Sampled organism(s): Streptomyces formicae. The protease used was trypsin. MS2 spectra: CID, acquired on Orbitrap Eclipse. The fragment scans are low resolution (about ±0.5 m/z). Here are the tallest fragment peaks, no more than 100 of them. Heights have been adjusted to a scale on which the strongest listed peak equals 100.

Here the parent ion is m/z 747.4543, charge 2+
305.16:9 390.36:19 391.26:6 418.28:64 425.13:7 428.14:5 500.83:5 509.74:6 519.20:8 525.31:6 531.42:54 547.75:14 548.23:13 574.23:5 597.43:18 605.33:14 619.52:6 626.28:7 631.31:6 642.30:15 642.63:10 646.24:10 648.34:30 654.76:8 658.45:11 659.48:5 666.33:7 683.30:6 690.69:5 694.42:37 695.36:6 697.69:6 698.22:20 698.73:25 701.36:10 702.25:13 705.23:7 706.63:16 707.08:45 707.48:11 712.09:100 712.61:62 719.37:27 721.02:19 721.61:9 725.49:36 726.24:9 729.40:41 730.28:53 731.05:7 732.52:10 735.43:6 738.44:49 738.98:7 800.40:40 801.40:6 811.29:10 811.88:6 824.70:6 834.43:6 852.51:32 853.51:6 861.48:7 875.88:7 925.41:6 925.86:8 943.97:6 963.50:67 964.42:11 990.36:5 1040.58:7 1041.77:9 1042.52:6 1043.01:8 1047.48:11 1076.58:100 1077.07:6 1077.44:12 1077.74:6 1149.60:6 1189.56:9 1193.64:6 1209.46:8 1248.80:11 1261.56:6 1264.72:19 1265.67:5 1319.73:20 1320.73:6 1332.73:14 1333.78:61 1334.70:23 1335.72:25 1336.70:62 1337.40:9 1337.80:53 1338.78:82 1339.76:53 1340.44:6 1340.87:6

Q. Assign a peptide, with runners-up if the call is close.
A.
  (tmtpro)-LLYGTPSLVAR (very high)

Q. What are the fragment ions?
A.
* 390.36 = a1
* 418.28 = b1
* 531.42 = b2
* 642.30 = y6
* 666.33 = a3
* 694.42 = b3
* 695.36 = b3 M+1
* 738.44 = precursor-H2O(2+)
* 800.40 = y8
* 801.40 = y8 M+1
* 834.43 = b5-H2O
* 852.51 = b5
* 853.51 = b5 M+1
* 963.50 = y9
* 964.42 = y9 M+1
* 1076.58 = y10
* 1149.60 = b8
* 1248.80 = b9
* 1319.73 = b10
* 1320.73 = b10 M+1

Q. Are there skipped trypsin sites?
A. None.

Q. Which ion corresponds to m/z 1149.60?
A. Assignment for m/z 1149.60: b8, i.e. the first 8 residues (LLYGTPSL), charge 1+.

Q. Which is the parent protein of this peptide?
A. Transcriptional regulator, TetR family (KY5_3770, A0A291QB52), residues 119 to 129.